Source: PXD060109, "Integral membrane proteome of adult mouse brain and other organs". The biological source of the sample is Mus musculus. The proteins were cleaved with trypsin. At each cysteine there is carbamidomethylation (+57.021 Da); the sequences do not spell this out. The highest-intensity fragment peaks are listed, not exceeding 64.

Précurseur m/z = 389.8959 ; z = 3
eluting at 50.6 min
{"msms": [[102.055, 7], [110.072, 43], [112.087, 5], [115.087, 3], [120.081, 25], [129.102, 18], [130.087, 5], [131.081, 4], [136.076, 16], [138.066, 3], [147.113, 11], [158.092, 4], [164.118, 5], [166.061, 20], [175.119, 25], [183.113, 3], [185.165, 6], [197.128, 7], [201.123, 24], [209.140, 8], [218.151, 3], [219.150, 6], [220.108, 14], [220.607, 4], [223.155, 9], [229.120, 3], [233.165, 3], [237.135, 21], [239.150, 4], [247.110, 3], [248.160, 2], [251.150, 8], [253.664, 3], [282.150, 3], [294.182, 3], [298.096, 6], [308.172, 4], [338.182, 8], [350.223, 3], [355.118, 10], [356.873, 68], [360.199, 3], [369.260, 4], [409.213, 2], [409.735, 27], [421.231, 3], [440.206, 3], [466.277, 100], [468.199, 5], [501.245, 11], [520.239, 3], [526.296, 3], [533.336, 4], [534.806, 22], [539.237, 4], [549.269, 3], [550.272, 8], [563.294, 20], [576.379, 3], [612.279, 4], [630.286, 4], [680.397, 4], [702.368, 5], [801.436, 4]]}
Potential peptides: {"VHLVRPGSFR": "near certain, 99%"}
Modifications: none
Molecular formula: C53H86N18O12
Precursor mass error: -1.2 ppm
Bonds covered: 6 of 9
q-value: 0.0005
Protein: GH3 domain-containing protein (Ghdc, Q99J23)
Protein positions: 485-494
Taxon: Mus musculus
Order taken from the database: P6-F9
Ions assigned: 175.12 -> y1+ | 563.29 -> y5+ | 282.15 -> y5++ | 360.20 -> y6++ | 409.74 -> y7++ | 466.28 -> y8++ | 534.81 -> y9++ | 356.87 -> y9+++ | 237.14 -> b2+ | 158.09 -> y1-NH3+ | 702.37 -> y6-NH3+ | 801.44 -> y7-NH3+ | 526.30 -> y9-NH3++ | 209.14 -> a2+ | 223.16 -> int HL-CO | 251.15 -> int HL | 369.26 -> int LVR | 110.07 -> imm. H | 112.09 -> imm. R-NH3 | 120.08 -> imm. F
Another precursor seems to contribute: CHGIAEYYR (3+), giving 298.10 -> b2+ | 338.18 -> y2+ | 355.12 -> b3+ | 468.20 -> b4+ | 501.25 -> y3+ | 539.24 -> b5+ | 630.29 -> y4+